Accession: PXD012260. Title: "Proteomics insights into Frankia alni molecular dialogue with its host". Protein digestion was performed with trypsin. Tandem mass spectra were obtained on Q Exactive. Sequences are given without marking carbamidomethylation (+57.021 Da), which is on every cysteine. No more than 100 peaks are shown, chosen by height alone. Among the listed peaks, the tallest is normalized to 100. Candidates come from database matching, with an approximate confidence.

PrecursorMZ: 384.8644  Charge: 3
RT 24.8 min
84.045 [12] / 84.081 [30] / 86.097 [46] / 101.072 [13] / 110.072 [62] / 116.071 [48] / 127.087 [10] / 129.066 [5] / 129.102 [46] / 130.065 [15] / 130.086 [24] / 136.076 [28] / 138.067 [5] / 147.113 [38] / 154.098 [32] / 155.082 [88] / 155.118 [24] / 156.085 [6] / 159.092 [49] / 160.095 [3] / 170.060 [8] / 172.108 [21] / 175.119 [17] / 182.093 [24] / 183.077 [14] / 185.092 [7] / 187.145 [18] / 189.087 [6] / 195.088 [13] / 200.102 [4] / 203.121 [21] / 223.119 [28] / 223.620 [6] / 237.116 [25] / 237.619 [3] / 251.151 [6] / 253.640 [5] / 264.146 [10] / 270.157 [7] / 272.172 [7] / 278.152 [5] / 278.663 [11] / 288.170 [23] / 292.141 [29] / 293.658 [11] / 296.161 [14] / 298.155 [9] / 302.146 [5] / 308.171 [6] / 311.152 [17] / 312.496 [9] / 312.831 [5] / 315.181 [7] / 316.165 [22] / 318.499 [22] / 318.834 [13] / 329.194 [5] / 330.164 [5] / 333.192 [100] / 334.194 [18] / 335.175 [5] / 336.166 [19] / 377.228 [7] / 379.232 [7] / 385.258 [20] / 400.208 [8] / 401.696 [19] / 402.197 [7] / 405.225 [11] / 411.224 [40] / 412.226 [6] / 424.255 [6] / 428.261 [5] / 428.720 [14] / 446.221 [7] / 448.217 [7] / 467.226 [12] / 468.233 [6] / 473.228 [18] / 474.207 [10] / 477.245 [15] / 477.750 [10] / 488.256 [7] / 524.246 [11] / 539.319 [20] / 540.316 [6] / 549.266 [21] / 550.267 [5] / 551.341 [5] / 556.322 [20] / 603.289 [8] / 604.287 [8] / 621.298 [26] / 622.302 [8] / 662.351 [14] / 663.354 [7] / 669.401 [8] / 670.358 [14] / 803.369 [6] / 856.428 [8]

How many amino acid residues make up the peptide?
It contains 10 residues.

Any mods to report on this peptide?
Nope.

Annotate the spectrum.
mz,ion
147.113,y1
333.192,y2
448.217,y3
549.266,y4
662.351,y5
400.208,y6++
856.428,y7
428.720,y7++
477.245,y8++
318.499,y8+++
200.102,b2
129.102,y1-H2O
130.086,y1-NH3
315.181,y2-H2O
316.165,y2-NH3
182.093,b2-H2O
183.077,b2-NH3
336.166,b4-H2O
473.228,b5-H2O
474.207,b5-NH3
237.116,b5-H2O++
293.658,b6-H2O++
803.369,b8-NH3
401.696,b8-H2O++
101.072,a1
172.108,a2
127.087,internal-PG-CO
155.082,internal-PG
195.088,internal-GH
251.151,internal-HL
292.141,internal-PGH
308.171,internal-GHL
330.164,internal-LTD
405.225,internal-PGHL
467.226,internal-HLTD
621.298,internal-PGHLTD
84.045,imm. Q-NH3
84.081,imm. K-NH3
86.097,imm. L/I
110.072,imm. H
159.092,imm. W
156.085,internal-PG isotope
160.095,imm. W isotope
237.619,b5-H2O++ isotope
318.834,y8+++ isotope
334.194,y2 isotope
402.197,b8-H2O++ isotope
468.233,internal-HLTD isotope
477.750,y8++ isotope
550.267,y4 isotope
622.302,internal-PGHLTD isotope
663.354,y5 isotope

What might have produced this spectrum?
- QAPGHLTDWK	secure